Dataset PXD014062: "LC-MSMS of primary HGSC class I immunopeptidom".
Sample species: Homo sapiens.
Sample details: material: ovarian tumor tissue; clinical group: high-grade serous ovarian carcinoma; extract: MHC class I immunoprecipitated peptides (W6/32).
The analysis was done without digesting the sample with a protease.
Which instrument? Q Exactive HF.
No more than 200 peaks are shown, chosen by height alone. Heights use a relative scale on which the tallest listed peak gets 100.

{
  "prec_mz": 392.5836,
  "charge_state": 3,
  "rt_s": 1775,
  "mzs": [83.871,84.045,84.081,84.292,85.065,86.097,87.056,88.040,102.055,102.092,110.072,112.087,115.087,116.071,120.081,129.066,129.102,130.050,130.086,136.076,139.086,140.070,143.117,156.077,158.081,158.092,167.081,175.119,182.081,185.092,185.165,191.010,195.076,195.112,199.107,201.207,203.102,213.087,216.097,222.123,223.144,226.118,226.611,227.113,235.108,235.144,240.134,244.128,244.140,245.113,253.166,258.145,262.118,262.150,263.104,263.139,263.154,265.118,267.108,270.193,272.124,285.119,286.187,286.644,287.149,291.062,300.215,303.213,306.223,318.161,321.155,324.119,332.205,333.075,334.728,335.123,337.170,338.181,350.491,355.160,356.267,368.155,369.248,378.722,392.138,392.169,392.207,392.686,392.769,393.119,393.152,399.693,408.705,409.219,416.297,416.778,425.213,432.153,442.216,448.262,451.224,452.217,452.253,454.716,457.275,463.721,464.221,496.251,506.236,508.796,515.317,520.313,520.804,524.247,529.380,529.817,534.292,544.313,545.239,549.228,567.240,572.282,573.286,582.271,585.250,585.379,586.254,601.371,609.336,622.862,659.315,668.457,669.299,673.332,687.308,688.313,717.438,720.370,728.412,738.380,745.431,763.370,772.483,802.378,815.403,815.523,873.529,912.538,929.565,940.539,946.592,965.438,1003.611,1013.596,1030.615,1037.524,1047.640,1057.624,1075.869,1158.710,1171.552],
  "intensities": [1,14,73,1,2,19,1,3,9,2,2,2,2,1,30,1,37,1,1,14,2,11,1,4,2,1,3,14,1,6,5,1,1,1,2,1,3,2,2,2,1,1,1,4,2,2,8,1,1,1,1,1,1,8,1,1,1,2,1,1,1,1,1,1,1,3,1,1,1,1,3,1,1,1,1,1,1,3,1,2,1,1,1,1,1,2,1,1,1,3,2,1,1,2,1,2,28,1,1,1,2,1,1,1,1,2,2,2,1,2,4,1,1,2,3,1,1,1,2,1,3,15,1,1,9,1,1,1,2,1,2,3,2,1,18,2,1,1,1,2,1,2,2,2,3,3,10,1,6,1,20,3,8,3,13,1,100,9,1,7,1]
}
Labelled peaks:
y8: 1047.640
K-NH3 immonium: 84.081
F immonium: 120.081
y7: 946.592
L/I immonium: 86.097
y1: 175.119
y8-NH3: 1030.615
b7: 873.529
y7-NH3: 929.565
y8-H2O++: 515.317
y4: 529.380
y5-NH3: 668.457
y6-NH3: 815.523
R-NH3 immonium: 112.087
y6++: 416.778
N immonium: 87.056
y1-NH3: 158.092
y5-NH3++: 334.728
y2: 303.213
y3: 416.297
y2-NH3: 286.187
Proposed peptides: {"KTNFRLLKR": "99%"}
Elemental formula: C53H94N18O12; Mass error: -0.8 ppm; Explained intensity: 46%; Bond coverage: 7 of 8; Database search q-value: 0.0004; Source protein: DNA dC->dU-editing enzyme APOBEC-3C (APOBEC3C, Q9NRW3); Species: Homo sapiens; Precursor neutral mass: 1174.729 Da
Apparently also in the isolation window: IVYEKIM[+15.9949]EH [z=3] - y1 156.077, y2 285.119, y3 432.153, y4 545.239, y5 673.332, y6 802.378, y7 965.438